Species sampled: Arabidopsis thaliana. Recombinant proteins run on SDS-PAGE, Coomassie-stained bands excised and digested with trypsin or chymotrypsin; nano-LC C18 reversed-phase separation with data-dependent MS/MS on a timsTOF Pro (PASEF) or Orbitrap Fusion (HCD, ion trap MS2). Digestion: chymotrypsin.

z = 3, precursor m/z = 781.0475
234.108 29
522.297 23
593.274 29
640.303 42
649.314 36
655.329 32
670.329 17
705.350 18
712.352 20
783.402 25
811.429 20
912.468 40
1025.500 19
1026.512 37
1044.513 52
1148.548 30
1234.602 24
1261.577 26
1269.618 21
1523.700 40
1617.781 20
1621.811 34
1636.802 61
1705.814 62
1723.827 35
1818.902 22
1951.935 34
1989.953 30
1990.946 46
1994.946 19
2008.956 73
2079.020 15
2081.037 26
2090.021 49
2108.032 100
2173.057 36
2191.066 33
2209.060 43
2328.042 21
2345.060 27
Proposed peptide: GGSTTAVANHNSSLPEISLDGVTN, probability 90%
Mods: none; Precursor mass error: +0.6 ppm; Share of listed intensity explained: 62%; Bonds covered: 8 of 23
Assigned peaks:
b22	2108.03
b21	2008.96
b18-H2O	1705.81
b17	1636.80
y10	1044.51
b22-H2O	2090.02
b21-H2O	1990.95
b23	2209.06
b14-H2O++	640.30
b16	1523.70
y10-H2O	1026.51
b14++	649.31
b18	1723.83
b20	1951.94
b23-H2O	2191.07
int(PEISLD)	655.33
y2	234.11
b19-H2O	1818.90
y7	705.35